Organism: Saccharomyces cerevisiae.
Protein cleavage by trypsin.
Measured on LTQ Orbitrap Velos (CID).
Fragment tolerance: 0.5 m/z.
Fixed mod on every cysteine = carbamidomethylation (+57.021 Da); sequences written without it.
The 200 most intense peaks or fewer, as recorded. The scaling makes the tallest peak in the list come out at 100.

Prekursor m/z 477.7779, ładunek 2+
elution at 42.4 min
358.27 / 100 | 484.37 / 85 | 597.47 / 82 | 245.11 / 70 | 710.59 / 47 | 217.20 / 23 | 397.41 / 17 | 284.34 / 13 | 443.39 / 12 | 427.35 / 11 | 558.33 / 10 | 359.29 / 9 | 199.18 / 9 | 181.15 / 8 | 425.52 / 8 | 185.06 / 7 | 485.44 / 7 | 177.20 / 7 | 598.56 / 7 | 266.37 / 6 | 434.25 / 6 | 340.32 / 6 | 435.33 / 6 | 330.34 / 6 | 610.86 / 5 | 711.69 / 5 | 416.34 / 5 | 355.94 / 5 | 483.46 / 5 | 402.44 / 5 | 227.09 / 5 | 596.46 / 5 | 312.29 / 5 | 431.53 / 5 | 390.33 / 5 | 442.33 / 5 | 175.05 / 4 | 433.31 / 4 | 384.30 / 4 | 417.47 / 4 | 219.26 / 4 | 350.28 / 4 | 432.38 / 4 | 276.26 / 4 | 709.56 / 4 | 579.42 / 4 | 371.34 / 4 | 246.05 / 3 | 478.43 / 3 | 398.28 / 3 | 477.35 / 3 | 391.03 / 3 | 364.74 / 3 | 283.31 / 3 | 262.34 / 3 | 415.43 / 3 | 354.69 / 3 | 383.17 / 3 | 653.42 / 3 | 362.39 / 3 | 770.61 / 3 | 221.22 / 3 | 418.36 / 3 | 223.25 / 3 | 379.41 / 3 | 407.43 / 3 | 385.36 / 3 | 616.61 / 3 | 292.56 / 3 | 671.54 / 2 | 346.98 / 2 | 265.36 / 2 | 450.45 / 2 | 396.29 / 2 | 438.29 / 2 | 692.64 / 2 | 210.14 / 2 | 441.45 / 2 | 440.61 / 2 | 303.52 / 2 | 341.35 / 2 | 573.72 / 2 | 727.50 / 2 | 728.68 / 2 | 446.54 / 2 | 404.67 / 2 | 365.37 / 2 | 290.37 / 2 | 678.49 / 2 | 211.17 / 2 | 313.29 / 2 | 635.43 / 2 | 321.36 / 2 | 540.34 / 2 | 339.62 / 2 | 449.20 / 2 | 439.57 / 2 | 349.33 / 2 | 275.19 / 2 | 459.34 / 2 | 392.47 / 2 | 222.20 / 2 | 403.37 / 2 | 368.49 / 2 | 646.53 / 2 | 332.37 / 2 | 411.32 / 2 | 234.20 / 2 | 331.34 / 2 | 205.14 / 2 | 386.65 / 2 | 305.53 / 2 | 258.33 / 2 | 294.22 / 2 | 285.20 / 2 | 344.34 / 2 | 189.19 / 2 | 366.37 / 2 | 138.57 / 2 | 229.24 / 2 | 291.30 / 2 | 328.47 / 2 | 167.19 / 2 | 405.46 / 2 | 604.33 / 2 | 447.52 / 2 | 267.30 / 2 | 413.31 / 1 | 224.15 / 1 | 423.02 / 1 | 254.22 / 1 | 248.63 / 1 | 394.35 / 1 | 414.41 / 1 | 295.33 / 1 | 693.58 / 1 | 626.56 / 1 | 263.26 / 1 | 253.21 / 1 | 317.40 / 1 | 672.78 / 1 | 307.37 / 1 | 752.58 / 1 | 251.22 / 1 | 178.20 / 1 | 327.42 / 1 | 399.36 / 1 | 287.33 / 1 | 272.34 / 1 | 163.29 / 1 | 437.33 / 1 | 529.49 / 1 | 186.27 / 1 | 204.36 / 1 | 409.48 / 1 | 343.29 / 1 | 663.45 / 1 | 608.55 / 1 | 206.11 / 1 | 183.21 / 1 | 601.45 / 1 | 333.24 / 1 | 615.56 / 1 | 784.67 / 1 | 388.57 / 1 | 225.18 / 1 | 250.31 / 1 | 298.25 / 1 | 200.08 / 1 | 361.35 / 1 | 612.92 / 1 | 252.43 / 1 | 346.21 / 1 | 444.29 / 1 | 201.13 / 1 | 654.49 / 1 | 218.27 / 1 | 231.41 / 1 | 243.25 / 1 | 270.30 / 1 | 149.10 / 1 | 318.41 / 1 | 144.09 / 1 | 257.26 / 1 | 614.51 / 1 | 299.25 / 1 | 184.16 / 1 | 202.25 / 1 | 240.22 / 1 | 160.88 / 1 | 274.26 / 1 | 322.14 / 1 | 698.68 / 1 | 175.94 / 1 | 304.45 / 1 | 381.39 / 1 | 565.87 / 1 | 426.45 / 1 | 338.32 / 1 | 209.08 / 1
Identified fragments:
217.20	a2
227.09	b2-H2O
245.11	b2
284.34	y2
330.34	a3
340.32	b3-H2O
358.27	b3
359.29	b3 isotope
397.41	y3
398.28	y3 isotope
443.39	a4
484.37	y4
485.44	y4 isotope
558.33	b5
579.42	y5-H2O
597.47	y5
598.56	y5 isotope
653.42	b6-H2O
654.49	b6-H2O isotope
710.59	y6
711.69	y6 isotope
Candidate sequences: {"DELLSIVR(+10.01)": "secure, 99%"}
PTMs: a heavy SILAC label on R8 | Formula: C35[13C]6H73N7[15N]4O14 | Theoretical neutral mass: 953.5421 Da | Explained intensity: 56% | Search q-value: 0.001 | From protein: ADP-ribosylation factor GTPase-activating protein effector protein 1 (AGE1, Q04412) | Residues: 170-177 | Species: Saccharomyces cerevisiae | Order taken from the database: D1-E2, V7-R8